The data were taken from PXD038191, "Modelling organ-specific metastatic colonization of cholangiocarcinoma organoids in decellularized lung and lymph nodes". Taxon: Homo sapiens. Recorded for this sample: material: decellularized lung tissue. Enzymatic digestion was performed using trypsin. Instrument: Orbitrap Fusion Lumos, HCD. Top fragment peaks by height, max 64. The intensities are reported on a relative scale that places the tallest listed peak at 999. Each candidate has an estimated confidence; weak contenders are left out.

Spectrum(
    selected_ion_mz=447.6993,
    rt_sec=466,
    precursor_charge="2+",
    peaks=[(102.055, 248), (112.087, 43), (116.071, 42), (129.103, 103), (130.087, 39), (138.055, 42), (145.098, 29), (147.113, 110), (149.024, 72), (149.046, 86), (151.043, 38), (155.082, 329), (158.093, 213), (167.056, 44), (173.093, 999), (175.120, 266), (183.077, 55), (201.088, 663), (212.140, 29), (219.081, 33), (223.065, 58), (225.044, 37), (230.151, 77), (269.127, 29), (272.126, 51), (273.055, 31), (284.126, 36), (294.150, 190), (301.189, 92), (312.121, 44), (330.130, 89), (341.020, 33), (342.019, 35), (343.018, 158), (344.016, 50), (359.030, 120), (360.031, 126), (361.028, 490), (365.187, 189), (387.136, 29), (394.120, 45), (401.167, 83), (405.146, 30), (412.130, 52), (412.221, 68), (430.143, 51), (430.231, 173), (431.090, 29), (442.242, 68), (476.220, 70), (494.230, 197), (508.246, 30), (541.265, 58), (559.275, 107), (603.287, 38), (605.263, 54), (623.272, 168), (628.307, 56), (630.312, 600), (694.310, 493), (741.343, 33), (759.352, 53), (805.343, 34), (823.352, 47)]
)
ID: AEAEEAM[Oxidation]K
Estimated confidence: 99%
Other contenders: none in contention
Error: +4.5 ppm
Share of listed intensity explained: 63%
From protein: Laminin subunit gamma-2 (LAMC2, Q13753)
Observed mass: 893.384 Da
Residues whose order the peaks leave open: none
Peaks accounted for: 102.055 (imm(E)) | 129.103 (y1-H2O) | 130.087 (y1-NH3) | 147.113 (y1) | 173.093 (a2) | 183.077 (b2-H2O) | 201.088 (b2) | 219.081 (int. AM[Oxidation]) | 230.151 (y2-CH4SO) | 272.126 (b3) | 294.150 (y2) | 301.189 (y3-CH4SO) | 312.121 (int. EAE-H2O) | 330.130 (int. EAE) | 365.187 (y3) | 401.167 (b4) | 430.231 (y4-CH4SO) | 476.220 (y4-H2O) | 494.230 (y4) | 559.275 (y5-CH4SO) | 605.263 (y5-H2O) | 623.272 (y5) | 630.312 (y6-CH4SO) | 694.310 (y6) | 759.352 (y7-CH4SO) | 805.343 (y7-H2O) | 823.352 (y7)